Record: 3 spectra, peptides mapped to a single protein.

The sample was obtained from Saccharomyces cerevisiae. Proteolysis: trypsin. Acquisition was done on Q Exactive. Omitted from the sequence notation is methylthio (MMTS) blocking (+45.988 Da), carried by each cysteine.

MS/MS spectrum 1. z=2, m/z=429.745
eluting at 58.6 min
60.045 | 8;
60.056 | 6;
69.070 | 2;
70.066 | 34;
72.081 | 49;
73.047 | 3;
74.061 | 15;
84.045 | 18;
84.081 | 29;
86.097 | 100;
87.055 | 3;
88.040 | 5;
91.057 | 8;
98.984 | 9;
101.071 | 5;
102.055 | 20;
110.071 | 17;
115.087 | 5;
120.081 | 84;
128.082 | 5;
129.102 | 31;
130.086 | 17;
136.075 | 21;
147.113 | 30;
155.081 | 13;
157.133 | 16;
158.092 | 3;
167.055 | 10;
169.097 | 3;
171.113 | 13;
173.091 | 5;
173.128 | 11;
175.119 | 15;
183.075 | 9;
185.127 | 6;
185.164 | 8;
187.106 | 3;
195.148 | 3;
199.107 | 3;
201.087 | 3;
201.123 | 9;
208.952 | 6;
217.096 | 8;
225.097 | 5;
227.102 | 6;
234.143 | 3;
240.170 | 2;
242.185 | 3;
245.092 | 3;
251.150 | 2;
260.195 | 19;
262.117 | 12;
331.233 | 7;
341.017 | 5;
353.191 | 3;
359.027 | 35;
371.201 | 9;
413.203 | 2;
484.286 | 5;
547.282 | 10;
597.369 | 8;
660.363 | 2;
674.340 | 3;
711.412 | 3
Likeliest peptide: FNILHSK
Confidence: 0.99
Fragment matches: 60.045 imm S | 84.081 imm K-NH3 | 86.097 imm L/I | 87.055 imm N | 110.071 imm H | 120.081 imm F | 129.102 y1-H2O | 130.086 y1-NH3 | 147.113 y1 | 234.143 y2 | 245.092 b2-NH3 | 262.117 b2 | 353.191 y3-H2O | 371.201 y3 | 484.286 y4 | 597.369 y5 | 711.412 y6

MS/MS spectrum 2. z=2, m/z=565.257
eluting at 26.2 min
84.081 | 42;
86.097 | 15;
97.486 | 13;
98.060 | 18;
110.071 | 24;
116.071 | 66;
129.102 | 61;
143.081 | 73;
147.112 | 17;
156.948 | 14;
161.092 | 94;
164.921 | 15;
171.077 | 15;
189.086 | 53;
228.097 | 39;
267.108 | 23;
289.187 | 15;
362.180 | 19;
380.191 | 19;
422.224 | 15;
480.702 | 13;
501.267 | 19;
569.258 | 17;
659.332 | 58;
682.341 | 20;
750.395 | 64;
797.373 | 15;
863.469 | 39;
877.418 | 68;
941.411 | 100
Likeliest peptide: STGSDLM[Oxidation]TSSK
Confidence: 0.99
Fragment matches: 84.081 imm K-NH3 | 86.097 imm L/I | 129.102 y1-H2O | 147.112 y1 | 161.092 a2 | 171.077 b2-H2O | 189.086 b2 | 228.097 b3-H2O | 422.224 y4 | 569.258 y5 | 682.341 y6 | 797.373 y7 | 877.418 y9-CH4SO | 941.411 y9

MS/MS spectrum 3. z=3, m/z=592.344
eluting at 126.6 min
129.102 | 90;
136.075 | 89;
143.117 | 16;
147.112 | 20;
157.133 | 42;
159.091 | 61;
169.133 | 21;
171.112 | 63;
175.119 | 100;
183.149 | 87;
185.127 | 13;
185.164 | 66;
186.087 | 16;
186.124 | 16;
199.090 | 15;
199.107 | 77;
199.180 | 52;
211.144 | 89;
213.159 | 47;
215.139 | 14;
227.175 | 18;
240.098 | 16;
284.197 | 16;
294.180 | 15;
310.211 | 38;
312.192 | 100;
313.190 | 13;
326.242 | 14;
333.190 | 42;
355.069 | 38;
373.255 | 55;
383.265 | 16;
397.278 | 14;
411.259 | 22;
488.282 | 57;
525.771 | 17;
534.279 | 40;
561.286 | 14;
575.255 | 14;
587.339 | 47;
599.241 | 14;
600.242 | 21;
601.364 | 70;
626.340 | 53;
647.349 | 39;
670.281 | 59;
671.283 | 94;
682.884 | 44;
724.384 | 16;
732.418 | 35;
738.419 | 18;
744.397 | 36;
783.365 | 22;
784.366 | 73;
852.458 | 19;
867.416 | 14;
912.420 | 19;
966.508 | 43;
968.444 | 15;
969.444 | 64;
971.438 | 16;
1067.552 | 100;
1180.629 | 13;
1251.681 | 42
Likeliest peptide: TPLVLAITNNHIDVVR
Confidence: 0.99
Fragment matches: 171.112 a2 | 175.119 y1 | 199.107 b2 | 284.197 a3 | 294.180 b3-H2O | 310.211 int(PLV) | 312.192 b3 | 326.242 int(LVL) | 373.255 y3 | 383.265 a4 | 397.278 int(LVLA) | 411.259 b4 | 488.282 y4 | 525.771 y9-NH3²⁺ | 534.279 y9²⁺ | 601.364 y5 | 626.340 y11²⁺ | 682.884 y12²⁺ | 732.418 y13²⁺ | 738.419 y6 | 852.458 y7 | 966.508 y8 | 1067.552 y9 | 1180.629 y10 | 1251.681 y11
Probable second peptide in the scan: GGVGQLAQFCR [z=2] - 599.241 y4 | 670.281 y5 | 783.365 y6 | 968.444 y8

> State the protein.
Phosphate system positive regulatory protein PHO81 (PHO81, P17442).

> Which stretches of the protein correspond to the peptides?
FNILHSK (96-102), TPLVLAITNNHIDVVR (461-476), STGSDLMTSSK (880-890).

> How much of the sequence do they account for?
Sequence coverage is 3% (34 of 1178 residues).